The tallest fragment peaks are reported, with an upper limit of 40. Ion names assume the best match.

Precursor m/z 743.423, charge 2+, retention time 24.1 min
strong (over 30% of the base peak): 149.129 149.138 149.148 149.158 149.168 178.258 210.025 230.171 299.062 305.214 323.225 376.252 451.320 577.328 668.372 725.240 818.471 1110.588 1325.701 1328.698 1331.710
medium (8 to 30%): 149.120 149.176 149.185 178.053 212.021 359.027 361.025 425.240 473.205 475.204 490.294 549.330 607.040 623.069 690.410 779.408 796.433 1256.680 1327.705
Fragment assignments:
y1 +K[TMTpro]	451.32
y3 +GC[Carbamidomethyl]	668.37
y4 +Q	796.43
y7 +NSI	1110.59
b1 +[TMTpro]-A	376.25
b2 +N	490.29
b3 +S	577.33
b4 +I	690.41
b5 +Q	818.47
y4-NH3	779.41
a3	549.33
cleaved tag	305.21
Proposed peptides:
#1 [TMTpro]-ANSIQGC[Carbamidomethyl]K[TMTpro] (confidence 99%)
Modifications: a TMTpro tag on the N-terminus, carbamidomethylation on C7 and a TMTpro tag on K8 | Molecular formula: C50[13C]14H110N14[15N]4O19S | Explained intensity: 26% | Species: Mus musculus | Neutral mass: 1484.831 Da | Order not shown by the fragments: G6-C7

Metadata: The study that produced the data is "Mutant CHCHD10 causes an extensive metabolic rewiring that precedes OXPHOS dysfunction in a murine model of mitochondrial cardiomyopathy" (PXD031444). Source organism: Mus musculus. Experimental condition: material: heart. Proteins were subjected to digestion with trypsin. How were the spectra acquired? On Orbitrap Fusion Lumos, using HCD.